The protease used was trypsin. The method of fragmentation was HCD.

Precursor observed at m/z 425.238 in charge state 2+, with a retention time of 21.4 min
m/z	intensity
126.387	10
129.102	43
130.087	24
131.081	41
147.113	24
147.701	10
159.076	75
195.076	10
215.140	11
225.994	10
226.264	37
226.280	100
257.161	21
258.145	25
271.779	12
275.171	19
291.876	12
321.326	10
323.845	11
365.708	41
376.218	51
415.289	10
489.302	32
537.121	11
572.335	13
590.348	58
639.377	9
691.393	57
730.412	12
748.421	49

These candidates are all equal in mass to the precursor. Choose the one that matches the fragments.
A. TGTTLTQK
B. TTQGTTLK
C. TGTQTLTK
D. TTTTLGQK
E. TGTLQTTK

A, which is TGTTLTQK. Count the b and y ions that match: 8 for A, 2 for B, 5 for C, 3 for D and 5 for E.

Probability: 99%
Assigned peaks: 129.102 y1-H2O, 130.087 y1-NH3, 131.081 a2, 147.113 y1, 159.076 b2, 215.140 internal TL, 257.161 y2-H2O, 258.145 y2-NH3, 275.171 y2, 365.708 y7-H2O++, 376.218 y3, 489.302 y4, 572.335 y5-H2O, 590.348 y5, 691.393 y6, 730.412 y7-H2O, 748.421 y7